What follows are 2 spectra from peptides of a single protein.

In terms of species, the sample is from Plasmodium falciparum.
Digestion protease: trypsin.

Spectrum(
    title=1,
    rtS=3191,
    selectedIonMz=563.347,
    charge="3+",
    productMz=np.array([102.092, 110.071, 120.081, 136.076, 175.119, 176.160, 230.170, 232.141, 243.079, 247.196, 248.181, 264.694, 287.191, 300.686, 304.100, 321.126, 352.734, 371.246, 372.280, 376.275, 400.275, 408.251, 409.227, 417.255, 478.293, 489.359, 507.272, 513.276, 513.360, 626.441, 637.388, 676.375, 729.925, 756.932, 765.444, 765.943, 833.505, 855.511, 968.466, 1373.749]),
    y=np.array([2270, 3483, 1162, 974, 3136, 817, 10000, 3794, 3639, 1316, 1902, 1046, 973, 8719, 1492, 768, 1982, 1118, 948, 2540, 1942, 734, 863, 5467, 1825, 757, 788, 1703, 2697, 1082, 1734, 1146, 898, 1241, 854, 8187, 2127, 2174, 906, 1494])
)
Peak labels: {"y1": 175.119, "intact tag": 230.170, "b1": 287.191, "y4 2+": 352.734, "a2": 372.280, "b2": 400.275, "y5-H2O 2+": 408.251, "y5 2+": 417.255, "b3": 513.360, "b4": 626.441, "y5": 833.505, "b6": 855.511}
Matches:
1. [+229.1629]-GILINDETAK[+229.1629]R - strong

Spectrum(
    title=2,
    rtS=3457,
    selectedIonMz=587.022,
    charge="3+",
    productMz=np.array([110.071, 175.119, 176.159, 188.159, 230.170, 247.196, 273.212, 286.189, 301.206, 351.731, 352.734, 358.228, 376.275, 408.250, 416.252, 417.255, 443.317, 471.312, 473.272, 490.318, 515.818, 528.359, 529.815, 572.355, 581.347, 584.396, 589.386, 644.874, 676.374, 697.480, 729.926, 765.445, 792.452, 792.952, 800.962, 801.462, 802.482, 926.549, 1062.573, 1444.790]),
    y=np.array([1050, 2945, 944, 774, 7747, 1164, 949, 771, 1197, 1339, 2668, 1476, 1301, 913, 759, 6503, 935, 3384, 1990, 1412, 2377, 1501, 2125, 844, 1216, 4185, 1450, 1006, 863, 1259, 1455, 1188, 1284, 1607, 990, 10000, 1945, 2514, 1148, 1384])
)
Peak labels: {"y1": 175.119, "intact tag": 230.170, "a1": 273.212, "b1": 301.206, "y4 2+": 352.734, "b2": 358.228, "y5-H2O 2+": 408.250, "y5 2+": 417.255, "a3": 443.317, "b3": 471.312, "parent-NH3 3+": 581.347, "b4": 584.396, "y9 2+": 644.874, "b5": 697.480, "y11 2+": 729.926, "b7": 926.549, "y7": 1062.573}
Matches:
1. [+229.1629]-AGILINDETAK[+229.1629]R - very strong

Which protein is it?
N-acetylgalactosaminide beta-1,3-galactosyltransferase (PF3D7_0310400, O77361).

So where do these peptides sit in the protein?
AGILINDETAKR (810-821), GILINDETAKR (811-821).

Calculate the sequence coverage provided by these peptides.
Coverage: 12 of 1294 residues, 1%.